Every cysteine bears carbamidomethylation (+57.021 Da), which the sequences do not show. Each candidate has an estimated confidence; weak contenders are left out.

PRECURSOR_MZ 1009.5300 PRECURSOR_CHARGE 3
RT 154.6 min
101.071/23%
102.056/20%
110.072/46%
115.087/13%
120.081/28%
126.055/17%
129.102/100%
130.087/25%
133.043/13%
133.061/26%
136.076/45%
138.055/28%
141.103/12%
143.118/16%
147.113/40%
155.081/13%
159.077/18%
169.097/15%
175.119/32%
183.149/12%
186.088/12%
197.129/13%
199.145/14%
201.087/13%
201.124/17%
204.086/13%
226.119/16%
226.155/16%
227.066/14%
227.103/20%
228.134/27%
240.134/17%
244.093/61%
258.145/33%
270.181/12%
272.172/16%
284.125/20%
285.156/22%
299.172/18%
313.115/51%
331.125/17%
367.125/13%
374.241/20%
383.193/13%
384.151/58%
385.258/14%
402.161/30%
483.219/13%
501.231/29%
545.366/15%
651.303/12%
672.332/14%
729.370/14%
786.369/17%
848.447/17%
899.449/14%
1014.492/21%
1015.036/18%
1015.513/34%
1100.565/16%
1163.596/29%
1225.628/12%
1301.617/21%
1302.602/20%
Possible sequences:
1. DQSAVVVQGLPEGVAFKHPENYDLATLK selected as M+1 (highly likely)
Elemental formula: C136H213N35O43 | Explained intensity: 56% | Bond coverage: 7 of 27 | Protein: General transcription factor II-I (GTF2I, P78347)
Annotated peaks:
101.071/23% <immonium Q>
102.056/20% <immonium E>
110.072/46% <immonium H>
115.087/13% <?>
120.081/28% <immonium F>
126.055/17% <?>
129.102/100% <y1-H2O>
130.087/25% <y1-NH3>
133.043/13% <?>
133.061/26% <?>
136.076/45% <immonium Y>
138.055/28% <?>
141.103/12% <?>
143.118/16% <?>
147.113/40% <y1>
155.081/13% <?>
159.077/18% <?>
169.097/15% <?>
175.119/32% <?>
183.149/12% <?>
186.088/12% <?>
197.129/13% <?>
199.145/14% <?>
201.087/13% <?>
201.124/17% <?>
204.086/13% <?>
226.119/16% <?>
226.155/16% <?>
227.066/14% <b2-NH3>
227.103/20% <?>
228.134/27% <int(GVA)>
240.134/17% <int(SAV-H2O)>
244.093/61% <b2>
258.145/33% <int(SAV)>
270.181/12% <int(AVV)>
272.172/16% <?>
284.125/20% <int(PEG)>
285.156/22% <int(VQG)>
299.172/18% <int(QGL)>
313.115/51% <b3-H2O>
331.125/17% <b3>
367.125/13% <?>
374.241/20% <?>
383.193/13% <int(PEGV)>
384.151/58% <b4-H2O>
385.258/14% <?>
402.161/30% <b4>
483.219/13% <b5-H2O>
501.231/29% <b5>
545.366/15% <y5>
651.303/12% <?>
672.332/14% <?>
729.370/14% <?>
786.369/17% <?>
848.447/17% <?>
899.449/14% <?>
1014.492/21% <?>
1015.036/18% <?>
1015.513/34% <?>
1100.565/16% <?>
1163.596/29% <y10>
1225.628/12% <?>
1301.617/21% <?>
1302.602/20% <?>

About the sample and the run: Material from Homo sapiens was analysed. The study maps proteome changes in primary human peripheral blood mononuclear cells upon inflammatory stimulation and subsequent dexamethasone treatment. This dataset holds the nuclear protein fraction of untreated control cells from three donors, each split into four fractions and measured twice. The sample: material: peripheral blood mononuclear cells; treatment: untreated control; extract: nuclear proteins; method: Q Exactive LC-MS/MS. Enzymatic digestion was performed using trypsin. Which fragmentation method? HCD.